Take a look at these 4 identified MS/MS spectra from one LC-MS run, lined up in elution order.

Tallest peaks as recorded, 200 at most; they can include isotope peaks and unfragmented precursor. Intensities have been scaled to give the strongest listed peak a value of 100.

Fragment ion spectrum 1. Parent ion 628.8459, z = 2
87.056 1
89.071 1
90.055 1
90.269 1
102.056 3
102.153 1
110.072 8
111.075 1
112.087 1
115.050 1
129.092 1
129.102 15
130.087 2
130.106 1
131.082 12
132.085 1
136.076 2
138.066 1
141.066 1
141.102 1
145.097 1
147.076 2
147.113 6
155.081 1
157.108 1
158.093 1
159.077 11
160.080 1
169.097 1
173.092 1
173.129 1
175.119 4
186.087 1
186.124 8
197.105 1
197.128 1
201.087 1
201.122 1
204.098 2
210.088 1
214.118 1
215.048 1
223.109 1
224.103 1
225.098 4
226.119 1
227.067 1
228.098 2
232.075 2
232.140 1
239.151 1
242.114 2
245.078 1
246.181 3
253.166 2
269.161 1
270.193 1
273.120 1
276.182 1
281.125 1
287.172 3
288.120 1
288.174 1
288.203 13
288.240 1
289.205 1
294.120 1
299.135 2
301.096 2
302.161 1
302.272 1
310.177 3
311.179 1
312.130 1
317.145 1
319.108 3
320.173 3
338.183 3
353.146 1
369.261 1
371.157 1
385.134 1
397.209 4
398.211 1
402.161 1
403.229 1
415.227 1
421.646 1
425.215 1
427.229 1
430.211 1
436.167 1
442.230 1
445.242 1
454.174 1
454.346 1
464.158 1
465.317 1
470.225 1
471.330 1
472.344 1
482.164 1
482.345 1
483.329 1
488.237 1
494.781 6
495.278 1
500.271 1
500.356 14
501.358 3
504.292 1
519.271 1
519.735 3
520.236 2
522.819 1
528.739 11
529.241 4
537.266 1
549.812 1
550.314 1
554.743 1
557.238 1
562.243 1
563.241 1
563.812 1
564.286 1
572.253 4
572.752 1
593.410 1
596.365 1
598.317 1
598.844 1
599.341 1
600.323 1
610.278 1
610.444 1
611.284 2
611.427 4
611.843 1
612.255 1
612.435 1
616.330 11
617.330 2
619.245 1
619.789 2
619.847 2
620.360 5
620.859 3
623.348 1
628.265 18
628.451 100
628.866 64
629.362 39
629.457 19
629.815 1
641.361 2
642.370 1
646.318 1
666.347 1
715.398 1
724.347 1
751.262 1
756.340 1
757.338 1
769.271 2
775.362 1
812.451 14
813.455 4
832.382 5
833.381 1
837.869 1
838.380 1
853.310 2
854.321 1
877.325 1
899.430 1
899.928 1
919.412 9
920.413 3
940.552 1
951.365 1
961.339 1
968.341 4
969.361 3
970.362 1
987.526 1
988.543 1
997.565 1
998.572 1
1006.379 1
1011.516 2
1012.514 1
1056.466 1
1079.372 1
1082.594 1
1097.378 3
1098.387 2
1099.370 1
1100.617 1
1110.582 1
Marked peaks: [(102.056, "Imm-E"), (129.102, "y1-H2O"), (130.087, "y1-NH3"), (130.106, "y1-H2O 13C"), (131.082, "a2"), (132.085, "a2 13C"), (141.066, "b2-H2O"), (147.113, "y1"), (159.077, "b2"), (160.080, "b2 13C"), (242.114, "b3-H2O"), (246.181, "y2"), (269.161, "internal-TGK-H2O"), (287.172, "internal-TGK"), (288.174, "internal-TGK 13C"), (299.135, "b4-H2O"), (317.145, "b4"), (371.157, "internal-PGSE"), (427.229, "b5-H2O"), (445.242, "b5"), (470.225, "internal-PGSEV"), (549.812, "y11++"), (550.314, "y11++ 13C"), (598.317, "y6-H2O"), (616.330, "y6"), (617.330, "y6 13C"), (619.847, "p-H2O++"), (623.348, "b7-H2O"), (641.361, "b7"), (642.370, "b7 13C"), (715.398, "y7"), (812.451, "y8"), (813.455, "y8 13C"), (940.552, "y9"), (997.565, "y10"), (998.572, "y10 13C"), (1011.516, "b11"), (1012.514, "b11 13C"), (1110.582, "b12")]
Match: GTTGKPVPGSEVK [99%]
Modified residues: none
Bonds covered: 8 of 12
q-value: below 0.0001
Apparently also in the isolation window: LSHSGEQDDLR (2+, m/z 628.80): y1 175.119, b2 201.122, y2 288.203, b3 338.183, y3 403.229, b4 425.215, y5 646.318, y6 775.362, y7 832.382, y8 919.412, y9 1056.466

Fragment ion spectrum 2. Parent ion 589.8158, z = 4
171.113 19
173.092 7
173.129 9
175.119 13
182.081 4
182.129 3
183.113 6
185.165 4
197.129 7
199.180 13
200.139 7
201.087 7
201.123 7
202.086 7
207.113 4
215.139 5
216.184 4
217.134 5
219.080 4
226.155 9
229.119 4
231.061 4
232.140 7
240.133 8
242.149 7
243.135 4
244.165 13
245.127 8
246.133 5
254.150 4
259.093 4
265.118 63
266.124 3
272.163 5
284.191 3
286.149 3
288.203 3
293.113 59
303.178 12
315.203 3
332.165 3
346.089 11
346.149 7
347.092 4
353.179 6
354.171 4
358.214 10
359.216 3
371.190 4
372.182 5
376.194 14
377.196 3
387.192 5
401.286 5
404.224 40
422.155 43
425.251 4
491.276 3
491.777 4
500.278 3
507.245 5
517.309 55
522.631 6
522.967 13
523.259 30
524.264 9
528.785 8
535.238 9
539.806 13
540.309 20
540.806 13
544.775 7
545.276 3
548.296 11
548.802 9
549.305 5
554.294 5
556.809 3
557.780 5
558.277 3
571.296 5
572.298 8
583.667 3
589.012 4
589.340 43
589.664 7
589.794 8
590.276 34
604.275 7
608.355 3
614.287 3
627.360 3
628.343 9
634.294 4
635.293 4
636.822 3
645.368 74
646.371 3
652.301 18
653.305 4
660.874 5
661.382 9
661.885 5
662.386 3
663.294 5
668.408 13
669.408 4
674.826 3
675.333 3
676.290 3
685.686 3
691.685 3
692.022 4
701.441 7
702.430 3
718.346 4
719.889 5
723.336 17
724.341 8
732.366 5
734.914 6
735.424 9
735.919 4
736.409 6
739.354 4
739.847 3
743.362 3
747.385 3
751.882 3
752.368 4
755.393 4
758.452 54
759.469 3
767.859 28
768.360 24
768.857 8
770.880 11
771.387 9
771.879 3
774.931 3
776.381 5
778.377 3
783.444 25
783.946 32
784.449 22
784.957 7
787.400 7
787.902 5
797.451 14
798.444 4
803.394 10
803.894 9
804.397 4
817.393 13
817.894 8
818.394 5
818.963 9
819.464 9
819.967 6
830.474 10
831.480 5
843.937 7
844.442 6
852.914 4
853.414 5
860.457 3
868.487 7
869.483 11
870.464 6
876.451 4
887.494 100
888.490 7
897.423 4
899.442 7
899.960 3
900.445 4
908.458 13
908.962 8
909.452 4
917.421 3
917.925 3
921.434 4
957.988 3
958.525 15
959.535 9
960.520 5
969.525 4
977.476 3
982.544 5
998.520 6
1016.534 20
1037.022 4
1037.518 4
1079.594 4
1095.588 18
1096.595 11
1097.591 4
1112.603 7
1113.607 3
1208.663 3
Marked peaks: [(171.113, "b2"), (226.155, "y2-H2O"), (244.165, "y2"), (315.203, "y3"), (668.408, "y7"), (669.408, "y7 13C"), (691.685, "y20+++"), (692.022, "y20+++ 13C"), (743.362, "y14-NH3++"), (751.882, "y14++"), (755.393, "y15-CH4SO++"), (787.400, "y15++"), (787.902, "y15++ 13C"), (797.451, "y8"), (843.937, "y16++"), (844.442, "y16++ 13C"), (868.487, "y9"), (908.458, "y17++"), (908.962, "y17++ 13C"), (957.988, "y18++"), (1037.022, "y20++"), (1037.518, "y20++ 13C")]
Match: AVIGTVELAKEEM(+15.99)TAEGAPKAPK [90%]
Modified residues: oxidation on M13
Bonds covered: 12 of 22
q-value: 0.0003
Apparently also in the isolation window: YEELQITAGR (2+, m/z 590.30): y1 175.119, y2 232.140, b2 293.113, y3 303.178, y4 404.224, b3 422.155, y5 517.309, b4 535.238, y6 645.368, b5 663.294, y7 758.452, b6 776.381, y8 887.494, y9 1016.534

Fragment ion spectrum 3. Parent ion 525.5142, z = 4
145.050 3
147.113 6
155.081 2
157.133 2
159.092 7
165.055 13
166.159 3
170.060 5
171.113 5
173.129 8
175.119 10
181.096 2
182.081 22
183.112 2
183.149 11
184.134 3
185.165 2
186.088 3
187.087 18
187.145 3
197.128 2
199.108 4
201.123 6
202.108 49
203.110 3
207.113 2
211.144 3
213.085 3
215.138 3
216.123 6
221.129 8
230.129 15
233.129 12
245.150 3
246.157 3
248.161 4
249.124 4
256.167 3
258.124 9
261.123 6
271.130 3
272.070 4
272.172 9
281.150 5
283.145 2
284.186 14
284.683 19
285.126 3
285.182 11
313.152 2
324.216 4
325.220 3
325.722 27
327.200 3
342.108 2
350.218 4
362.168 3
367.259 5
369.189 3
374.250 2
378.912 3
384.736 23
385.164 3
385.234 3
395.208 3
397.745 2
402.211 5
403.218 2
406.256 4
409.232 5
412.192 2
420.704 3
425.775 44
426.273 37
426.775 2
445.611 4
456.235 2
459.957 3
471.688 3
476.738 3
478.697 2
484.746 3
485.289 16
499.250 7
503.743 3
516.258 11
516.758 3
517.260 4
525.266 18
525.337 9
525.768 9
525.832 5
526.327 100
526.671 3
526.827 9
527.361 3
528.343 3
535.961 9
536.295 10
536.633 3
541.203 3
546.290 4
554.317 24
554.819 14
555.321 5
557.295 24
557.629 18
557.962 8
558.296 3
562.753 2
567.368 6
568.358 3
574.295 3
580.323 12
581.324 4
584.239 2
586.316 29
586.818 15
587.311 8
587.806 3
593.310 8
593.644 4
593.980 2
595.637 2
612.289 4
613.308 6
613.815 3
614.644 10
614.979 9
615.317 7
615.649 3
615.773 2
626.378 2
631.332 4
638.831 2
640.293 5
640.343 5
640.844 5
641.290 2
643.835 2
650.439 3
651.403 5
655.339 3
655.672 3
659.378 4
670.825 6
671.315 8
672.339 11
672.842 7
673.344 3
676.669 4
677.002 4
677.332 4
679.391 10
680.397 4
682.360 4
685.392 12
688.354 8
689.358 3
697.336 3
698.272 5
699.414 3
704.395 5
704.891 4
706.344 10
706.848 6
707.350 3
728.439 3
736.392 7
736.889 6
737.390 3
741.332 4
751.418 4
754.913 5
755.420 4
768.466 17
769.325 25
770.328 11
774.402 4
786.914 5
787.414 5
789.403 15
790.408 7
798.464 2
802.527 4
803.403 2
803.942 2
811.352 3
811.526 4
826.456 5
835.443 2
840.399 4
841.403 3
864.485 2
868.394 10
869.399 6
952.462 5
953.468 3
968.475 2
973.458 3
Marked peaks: [(159.092, "Imm-W"), (175.119, "y1"), (230.129, "a2"), (258.124, "b2"), (350.218, "y6++"), (554.317, "y10-CH4SO++"), (554.819, "y10-CH4SO++ 13C"), (555.321, "y10-CH4SO++ 13C2"), (557.295, "y15+++"), (557.629, "y15+++ 13C"), (557.962, "y15+++ 13C2"), (558.296, "y15+++ 13C3"), (586.316, "y10++"), (586.818, "y10++ 13C"), (595.637, "y16+++"), (614.644, "y17+++"), (614.979, "y17+++ 13C"), (615.317, "y17+++ 13C2"), (615.649, "y17+++ 13C3"), (640.343, "y12-CH4SO++"), (640.844, "y12-CH4SO++ 13C"), (643.835, "y11++"), (672.339, "y12++"), (672.842, "y12++ 13C"), (673.344, "y12++ 13C2"), (676.669, "y18+++"), (677.002, "y18+++ 13C"), (677.332, "y18+++ 13C2"), (736.392, "y13++"), (736.889, "y13++ 13C"), (737.390, "y13++ 13C2"), (754.913, "y14-CH4SO++"), (755.420, "y14-CH4SO++ 13C"), (786.914, "y14++"), (787.414, "y14++ 13C"), (835.443, "y15++")]
Match: AWGDPTKGDPM(+15.99)IDRTPLGR [99%]
Modified residues: oxidation on M11
Bonds covered: 11 of 18
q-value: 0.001

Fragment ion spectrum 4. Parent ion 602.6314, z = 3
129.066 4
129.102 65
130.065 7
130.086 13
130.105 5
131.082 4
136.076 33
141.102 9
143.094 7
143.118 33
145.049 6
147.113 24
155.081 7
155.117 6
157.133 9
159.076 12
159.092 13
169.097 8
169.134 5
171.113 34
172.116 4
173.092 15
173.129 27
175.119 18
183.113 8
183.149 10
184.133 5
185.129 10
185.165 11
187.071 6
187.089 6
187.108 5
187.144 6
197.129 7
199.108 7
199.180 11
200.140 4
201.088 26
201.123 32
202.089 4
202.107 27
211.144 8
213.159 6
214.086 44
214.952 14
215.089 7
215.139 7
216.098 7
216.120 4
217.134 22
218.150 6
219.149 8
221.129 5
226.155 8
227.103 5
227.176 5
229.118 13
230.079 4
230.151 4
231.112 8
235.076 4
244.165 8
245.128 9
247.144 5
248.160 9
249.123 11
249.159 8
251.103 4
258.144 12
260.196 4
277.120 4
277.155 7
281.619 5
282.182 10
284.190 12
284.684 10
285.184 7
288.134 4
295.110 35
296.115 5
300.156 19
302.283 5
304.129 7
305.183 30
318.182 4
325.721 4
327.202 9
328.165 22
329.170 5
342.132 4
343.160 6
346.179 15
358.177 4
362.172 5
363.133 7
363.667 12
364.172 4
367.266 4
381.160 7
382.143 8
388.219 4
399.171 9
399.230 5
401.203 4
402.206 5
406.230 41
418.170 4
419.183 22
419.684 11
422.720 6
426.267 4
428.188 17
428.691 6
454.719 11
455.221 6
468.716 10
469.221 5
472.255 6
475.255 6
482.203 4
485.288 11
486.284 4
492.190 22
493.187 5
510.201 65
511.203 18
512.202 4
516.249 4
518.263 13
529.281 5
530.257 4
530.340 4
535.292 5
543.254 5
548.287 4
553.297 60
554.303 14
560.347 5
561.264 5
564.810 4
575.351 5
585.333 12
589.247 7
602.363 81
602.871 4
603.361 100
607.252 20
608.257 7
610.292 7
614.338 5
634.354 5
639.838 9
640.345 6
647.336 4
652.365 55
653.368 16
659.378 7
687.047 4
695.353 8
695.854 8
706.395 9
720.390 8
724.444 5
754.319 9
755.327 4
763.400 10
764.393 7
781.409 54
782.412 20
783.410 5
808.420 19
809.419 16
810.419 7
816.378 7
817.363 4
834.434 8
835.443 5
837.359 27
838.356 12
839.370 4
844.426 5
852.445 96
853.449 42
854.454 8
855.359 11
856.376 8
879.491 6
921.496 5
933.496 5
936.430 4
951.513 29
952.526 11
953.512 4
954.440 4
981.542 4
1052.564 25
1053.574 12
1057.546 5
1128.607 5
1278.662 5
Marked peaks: [(129.102, "y1-H2O"), (130.086, "y1-NH3"), (130.105, "y1-H2O 13C"), (131.082, "internal-TG-CO"), (143.118, "internal-VA-CO"), (147.113, "y1"), (159.076, "internal-TG"), (171.113, "internal-VA"), (172.116, "internal-VA 13C"), (173.092, "internal-AE-CO"), (173.129, "internal-TV-CO"), (183.113, "internal-TV-H2O"), (201.088, "internal-AE"), (201.123, "internal-TV"), (202.089, "internal-AE 13C"), (216.098, "internal-SQ"), (217.134, "internal-PF-CO"), (219.149, "internal-VF-CO"), (221.129, "internal-FT-CO"), (229.118, "internal-EV"), (230.151, "y2-H2O"), (231.112, "b2-CH4SO"), (235.076, "internal-M(+15.99)S"), (245.128, "internal-PF"), (247.144, "internal-VF"), (248.160, "y2"), (249.123, "internal-FT"), (277.155, "y5++"), (295.110, "b2"), (296.115, "b2 13C"), (300.156, "internal-VAE"), (305.183, "y3"), (363.133, "internal-M(+15.99)SQ"), (382.143, "b3"), (388.219, "y4-H2O"), (401.203, "internal-TVAE"), (406.230, "y4"), (482.203, "a4"), (492.190, "b4-H2O"), (510.201, "b4"), (511.203, "b4 13C"), (512.202, "b4 13C2"), (535.292, "y5-H2O"), (543.254, "b5-CH4SO"), (553.297, "y5"), (554.303, "y5 13C"), (589.247, "b5-H2O"), (607.252, "b5"), (608.257, "b5 13C"), (634.354, "y6-H2O"), (639.838, "y12-H2O++"), (640.345, "y12-H2O++ 13C"), (652.365, "y6"), (653.368, "y6 13C"), (754.319, "b6"), (755.327, "b6 13C"), (763.400, "y7-H2O"), (781.409, "y7"), (782.412, "y7 13C"), (783.410, "y7 13C2"), (834.434, "y8-H2O"), (835.443, "y8-H2O 13C"), (837.359, "b7-H2O"), (838.356, "b7-H2O 13C"), (852.445, "y8"), (853.449, "y8 13C"), (854.454, "y8 13C2"), (855.359, "b7"), (933.496, "y9-H2O"), (936.430, "b8-H2O"), (951.513, "y9"), (954.440, "b8"), (1052.564, "y10"), (1053.574, "y10 13C"), (1278.662, "y12-H2O")]
Match: FM(+15.99)SQPFTVAEVFTGTK [99%]
Modified residues: oxidation on M2
Bonds covered: 14 of 15
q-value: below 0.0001

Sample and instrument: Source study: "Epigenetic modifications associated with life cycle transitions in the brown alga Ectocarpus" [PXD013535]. This one is from Ectocarpus siliculosus. Experimental condition: strain: Ec32; material: histones from isolated nuclei; extract: acid-extracted histones, SDS-PAGE gel band, protease digest. Digest: trypsin. Precursors were fragmented using HCD; instrument: Q Exactive HF-X.